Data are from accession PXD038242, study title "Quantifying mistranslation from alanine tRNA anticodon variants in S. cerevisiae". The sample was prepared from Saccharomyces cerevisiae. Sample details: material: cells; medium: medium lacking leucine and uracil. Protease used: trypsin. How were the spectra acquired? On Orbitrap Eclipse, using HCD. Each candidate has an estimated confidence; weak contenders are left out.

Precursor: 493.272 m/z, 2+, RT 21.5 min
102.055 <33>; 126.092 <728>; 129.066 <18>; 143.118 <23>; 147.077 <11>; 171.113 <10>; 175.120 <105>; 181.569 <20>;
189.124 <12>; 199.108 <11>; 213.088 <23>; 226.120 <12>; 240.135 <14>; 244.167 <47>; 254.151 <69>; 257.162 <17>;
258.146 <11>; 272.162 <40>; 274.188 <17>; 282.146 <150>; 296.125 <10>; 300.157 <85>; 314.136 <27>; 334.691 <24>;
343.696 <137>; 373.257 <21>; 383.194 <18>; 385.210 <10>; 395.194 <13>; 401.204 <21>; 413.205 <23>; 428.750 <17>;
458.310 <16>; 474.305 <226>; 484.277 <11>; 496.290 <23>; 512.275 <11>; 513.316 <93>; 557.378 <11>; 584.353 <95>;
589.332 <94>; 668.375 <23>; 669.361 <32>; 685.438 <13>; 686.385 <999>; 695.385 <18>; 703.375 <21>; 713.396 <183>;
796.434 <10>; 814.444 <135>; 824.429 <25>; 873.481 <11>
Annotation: 175.120 is y1 +R, 274.188 is y2 +V, 373.257 is y3 +V, 474.305 is y4 +T, 589.332 is y5 +D, 686.385 is y6 +P, 343.696 is y6(2+), 428.750 is y7(2+) +K[+42.0106], 300.157 is b2 +EK[+42.0106], 257.162 is y2-NH3, 668.375 is y6-H2O, 669.361 is y6-NH3, 334.691 is y6-H2O(2+), 282.146 is b2-H2O, 102.055 is a1, 272.162 is a2, 213.088 is internal PD, 296.125 is internal PDT-H2O, 314.136 is internal PDT, 383.194 is internal K[+42.0106]PD, 413.205 is internal PDTV, 512.275 is internal PDTVV, 126.092 is imm K(ac)-NH3, 143.118 is imm K(ac)
Suggested sequence: EK[+42.0106]PDTVVR, 99%
PTMs: acetylation on K2 | Molecular formula: C42H72N12O15 | Theoretical neutral mass: 984.5240 Da | Bonds covered: 7 of 7 | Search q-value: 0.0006 | From protein: Pantoate--beta-alanine ligase (PAN6, P40459) | Residues the ladder does not order: none